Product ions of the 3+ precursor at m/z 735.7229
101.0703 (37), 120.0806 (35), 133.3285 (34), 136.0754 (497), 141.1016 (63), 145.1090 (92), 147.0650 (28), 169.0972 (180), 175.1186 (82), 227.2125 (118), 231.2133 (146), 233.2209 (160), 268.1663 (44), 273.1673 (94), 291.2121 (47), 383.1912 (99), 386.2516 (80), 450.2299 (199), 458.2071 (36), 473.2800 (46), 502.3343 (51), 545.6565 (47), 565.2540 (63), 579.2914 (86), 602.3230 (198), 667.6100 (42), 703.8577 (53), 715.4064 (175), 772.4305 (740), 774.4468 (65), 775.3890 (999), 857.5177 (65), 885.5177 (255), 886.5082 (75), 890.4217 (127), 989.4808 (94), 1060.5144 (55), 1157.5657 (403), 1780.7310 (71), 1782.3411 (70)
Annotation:
- 101.0703: immonium Q
- 136.0754: immonium Y
- 141.1016: int(PA-CO)
- 145.1090: whole tag
- 169.0972: int(PA)
- 175.1186: y(1)
- 268.1663: int(PAV)
- 273.1673: b(1)
- 383.1912: int(PAVD)
- 386.2516: b(2)
- 450.2299: y(4)
- 473.2800: b(3)
- 565.2540: y(5)
- 579.2914: y(11)++
- 602.3230: b(4)
- 715.4064: b(5)
- 772.4305: b(6)
- 775.3890: y(7)
- 857.5177: a(7)
- 885.5177: b(7)
- 890.4217: y(8)
- 989.4808: y(9)
- 1060.5144: y(10)
- 1157.5657: y(11)
Match: (itraq4)-QISELGIYPAVDPLDSTSR - near certain, 99%
Modifications: an iTRAQ 4-plex tag on the N-terminus
Chemical formula: C94[13C]3H157N24[15N]O33
Intensity explained: 82%
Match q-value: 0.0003
Measured neutral mass: 2204.147 Da

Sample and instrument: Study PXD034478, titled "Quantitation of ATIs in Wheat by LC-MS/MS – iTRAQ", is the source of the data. Organisms in this study: Triticum aestivum and Triticum turgidum subsp. durum. Amylase/trypsin inhibitors (ATIs) were silenced in common wheat (Bobwhite, by RNAi) and durum wheat (Svevo, by CRISPR-Cas9 editing), and controls and silenced lines were compared by several LC-MS/MS quantitation approaches. In this iTRAQ dataset each durum or common wheat repetition combined the control cultivar (two channels) and one silenced line (two channels) in a 4-plex, fractionated into 12 high-pH fractions. Flour extracted with 50% 1-propanol/Tris/DTT (total extractable protein), acetone precipitation, trypsin digestion, iTRAQ 4-plex labelling, high-pH RP fractionation into 12 fractions, nanoLC on PepMap C18 with Q Exactive HF DDA. Conditions of this sample: material: wholemeal flour (grain); extract: total extractable protein (50% 1-propanol, Tris-HCl, DTT), tryptic peptides; itraq mix: control cultivar (114, 116) and ATI-silenced line (115, 117). The proteins were cleaved with trypsin. MS instrument: Q Exactive HF.